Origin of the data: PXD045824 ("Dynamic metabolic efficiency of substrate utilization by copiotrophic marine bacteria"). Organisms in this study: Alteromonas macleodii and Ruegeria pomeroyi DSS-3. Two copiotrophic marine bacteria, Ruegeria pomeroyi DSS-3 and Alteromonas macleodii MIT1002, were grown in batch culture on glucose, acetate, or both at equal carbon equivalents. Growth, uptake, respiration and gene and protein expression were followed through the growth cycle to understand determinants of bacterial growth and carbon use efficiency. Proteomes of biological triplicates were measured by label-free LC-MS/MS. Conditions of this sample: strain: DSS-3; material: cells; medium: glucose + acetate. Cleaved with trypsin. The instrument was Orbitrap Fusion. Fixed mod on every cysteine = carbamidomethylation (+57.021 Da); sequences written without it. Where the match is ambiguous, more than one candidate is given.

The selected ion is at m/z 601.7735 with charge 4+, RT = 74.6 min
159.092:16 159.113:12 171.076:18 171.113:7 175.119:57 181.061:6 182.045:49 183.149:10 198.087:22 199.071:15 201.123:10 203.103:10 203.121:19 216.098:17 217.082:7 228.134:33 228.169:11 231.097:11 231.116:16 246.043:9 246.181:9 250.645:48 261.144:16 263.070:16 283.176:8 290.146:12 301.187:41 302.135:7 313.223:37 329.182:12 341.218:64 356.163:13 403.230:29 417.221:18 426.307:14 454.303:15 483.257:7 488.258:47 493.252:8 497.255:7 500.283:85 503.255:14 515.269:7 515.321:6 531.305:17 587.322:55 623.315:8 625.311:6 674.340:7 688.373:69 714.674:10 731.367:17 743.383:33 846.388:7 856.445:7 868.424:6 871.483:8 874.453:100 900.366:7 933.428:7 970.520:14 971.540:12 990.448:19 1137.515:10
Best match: DM[+15.9949]SVQNRPWHFGSDGSSPIDR [very high]
Formula: C101H150N32O35S; Calculated monoisotopic mass: 2403.0662 Da; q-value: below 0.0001; Protein match: Lipoprotein, putative (SPO0076, Q5LWN5); Neutral mass: 2403.065 Da; Order taken from the database: D1-M2, S3-H10
Marked peaks: imm(W) (159.092) | y1 (175.119) | b2-CH4SO (199.071) | y4^2 (250.645) | b2 (263.070) | y2 (290.146) | y3 (403.230) | y4-NH3 (483.257) | y4 (500.283) | y6 (674.340) | y19^3 (714.674) | y7 (731.367) | y8 (846.388) | y9 (933.428) | y10 (990.448) | y11 (1137.515)